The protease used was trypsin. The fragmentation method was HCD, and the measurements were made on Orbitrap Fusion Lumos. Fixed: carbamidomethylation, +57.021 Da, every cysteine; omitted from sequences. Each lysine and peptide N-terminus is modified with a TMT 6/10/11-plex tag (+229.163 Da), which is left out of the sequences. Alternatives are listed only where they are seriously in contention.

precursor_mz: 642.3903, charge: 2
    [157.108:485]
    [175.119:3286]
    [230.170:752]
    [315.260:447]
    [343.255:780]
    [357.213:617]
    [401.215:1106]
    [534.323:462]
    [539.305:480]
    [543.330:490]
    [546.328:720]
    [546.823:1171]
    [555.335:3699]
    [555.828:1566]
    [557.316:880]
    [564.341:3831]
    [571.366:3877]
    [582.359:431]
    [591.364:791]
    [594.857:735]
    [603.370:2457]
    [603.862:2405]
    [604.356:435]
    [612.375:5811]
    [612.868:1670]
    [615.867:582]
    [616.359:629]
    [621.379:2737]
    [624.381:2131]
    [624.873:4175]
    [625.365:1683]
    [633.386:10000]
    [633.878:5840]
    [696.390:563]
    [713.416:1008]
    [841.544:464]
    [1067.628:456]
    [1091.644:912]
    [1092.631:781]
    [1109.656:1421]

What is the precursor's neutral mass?
1282.766 Da, where the mass equals 2 times (m/z − 1.00728).

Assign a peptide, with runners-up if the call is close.
IIDRRPER
Reliability: firm, 99%
Next best: none in contention

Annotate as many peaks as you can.
175.119 → y1
401.215 → y3
557.316 → y4
713.416 → y5
357.213 → y5++
343.255 → b1
571.366 → b3
1109.656 → b7
555.335 → b7++
157.108 → y1-H2O
539.305 → y4-H2O
696.390 → y5-NH3
1091.644 → b7-H2O
1092.631 → b7-NH3
546.328 → b7-H2O++
546.823 → b7-NH3++
315.260 → a1
633.386 → prec-H2O++
633.878 → prec-NH3++
230.170 → whole tag